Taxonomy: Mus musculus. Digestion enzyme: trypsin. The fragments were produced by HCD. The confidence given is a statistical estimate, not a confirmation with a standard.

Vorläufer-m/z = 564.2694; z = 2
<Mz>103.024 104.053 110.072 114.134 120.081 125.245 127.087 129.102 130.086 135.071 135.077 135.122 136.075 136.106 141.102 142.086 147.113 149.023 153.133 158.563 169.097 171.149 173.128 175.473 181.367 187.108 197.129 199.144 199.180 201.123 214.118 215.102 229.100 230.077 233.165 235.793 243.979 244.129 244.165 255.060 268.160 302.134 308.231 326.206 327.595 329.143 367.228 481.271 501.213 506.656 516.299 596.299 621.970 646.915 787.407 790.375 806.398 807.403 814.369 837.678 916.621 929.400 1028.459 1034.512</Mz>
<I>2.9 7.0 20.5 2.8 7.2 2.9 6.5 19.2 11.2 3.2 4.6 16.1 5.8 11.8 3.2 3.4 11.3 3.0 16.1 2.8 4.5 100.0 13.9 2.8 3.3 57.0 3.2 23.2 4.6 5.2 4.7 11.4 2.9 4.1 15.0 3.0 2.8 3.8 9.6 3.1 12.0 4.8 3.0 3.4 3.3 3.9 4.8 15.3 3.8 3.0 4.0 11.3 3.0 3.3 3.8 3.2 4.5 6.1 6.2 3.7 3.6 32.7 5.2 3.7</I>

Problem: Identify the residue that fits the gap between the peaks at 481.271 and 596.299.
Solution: gap=115.028; residue=aspartate (D); residue mass=115.027

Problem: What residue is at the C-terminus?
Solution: The residue is lysine (K).

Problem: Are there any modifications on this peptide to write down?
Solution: Yes. What should be reported: a heavy SILAC label on K10.

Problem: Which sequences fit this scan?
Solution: VVDSMDNVDK[Label:13C(6)]
Posterior probability: 99%

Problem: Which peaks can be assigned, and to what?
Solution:
y1 +K[Label:13C(6)]	153.133
y2 +D	268.160
y3 +V	367.228
y4 +N	481.271
y5 +D	596.299
y7 +SM	814.369
y8 +D	929.400
y9 +V	1028.459
b2 +VV	199.144
y1-H2O	135.122
y1-NH3	136.106
a2	171.149
int(VD-CO)	187.108
int(NV)	214.118
int(VD)	215.102
int(DN)	230.077
int(VDS)	302.134
int(DNV)	329.143
imm(M)	104.053